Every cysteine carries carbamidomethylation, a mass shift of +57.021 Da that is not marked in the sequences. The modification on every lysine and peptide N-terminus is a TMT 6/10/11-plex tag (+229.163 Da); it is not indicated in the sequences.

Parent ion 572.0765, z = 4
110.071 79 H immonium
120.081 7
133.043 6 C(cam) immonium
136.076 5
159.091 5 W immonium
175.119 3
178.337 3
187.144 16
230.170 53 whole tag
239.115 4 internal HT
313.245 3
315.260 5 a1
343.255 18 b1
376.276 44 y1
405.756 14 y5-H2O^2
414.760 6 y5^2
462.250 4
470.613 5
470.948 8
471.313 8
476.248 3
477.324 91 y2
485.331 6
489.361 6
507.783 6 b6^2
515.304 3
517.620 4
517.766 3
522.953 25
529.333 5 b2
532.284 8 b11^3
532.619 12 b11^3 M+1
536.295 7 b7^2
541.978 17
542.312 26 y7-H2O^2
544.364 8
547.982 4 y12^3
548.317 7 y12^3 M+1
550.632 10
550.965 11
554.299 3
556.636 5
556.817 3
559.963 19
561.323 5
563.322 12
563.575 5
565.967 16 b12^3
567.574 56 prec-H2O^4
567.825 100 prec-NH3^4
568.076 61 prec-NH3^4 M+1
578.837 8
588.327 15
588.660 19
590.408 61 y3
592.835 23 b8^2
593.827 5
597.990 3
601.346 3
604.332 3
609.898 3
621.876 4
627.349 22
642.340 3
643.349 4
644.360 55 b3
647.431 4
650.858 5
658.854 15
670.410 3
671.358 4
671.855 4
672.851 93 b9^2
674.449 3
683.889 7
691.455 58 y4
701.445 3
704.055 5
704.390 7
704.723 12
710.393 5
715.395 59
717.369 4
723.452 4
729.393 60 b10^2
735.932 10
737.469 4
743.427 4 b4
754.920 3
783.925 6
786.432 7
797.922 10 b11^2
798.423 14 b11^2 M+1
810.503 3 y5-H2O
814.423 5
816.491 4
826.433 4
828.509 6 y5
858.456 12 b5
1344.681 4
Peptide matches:
1. LWDVDRGICIHTLTK, 99%
Molecular formula: C97[13C]8H171N25[15N]2O27S; Bond coverage: 14 of 14; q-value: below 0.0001; From protein: F-box-like/WD repeat-containing protein TBL1XR1 (TBL1XR1, Q9BZK7); Location: 426-440; Organism: Homo sapiens; Measured neutral mass: 2284.277 Da; Residues whose order the peaks leave open: none

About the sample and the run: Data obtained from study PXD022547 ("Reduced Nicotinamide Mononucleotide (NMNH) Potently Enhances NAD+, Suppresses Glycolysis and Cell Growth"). organism=Homo sapiens. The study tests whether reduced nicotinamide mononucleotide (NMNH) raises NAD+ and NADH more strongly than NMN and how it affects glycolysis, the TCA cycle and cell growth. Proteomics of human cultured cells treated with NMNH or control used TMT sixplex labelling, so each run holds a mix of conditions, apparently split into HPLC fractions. The sample: material: cultured cells. Cleaved with trypsin. Instrument: Orbitrap Fusion Lumos; fragmentation: HCD.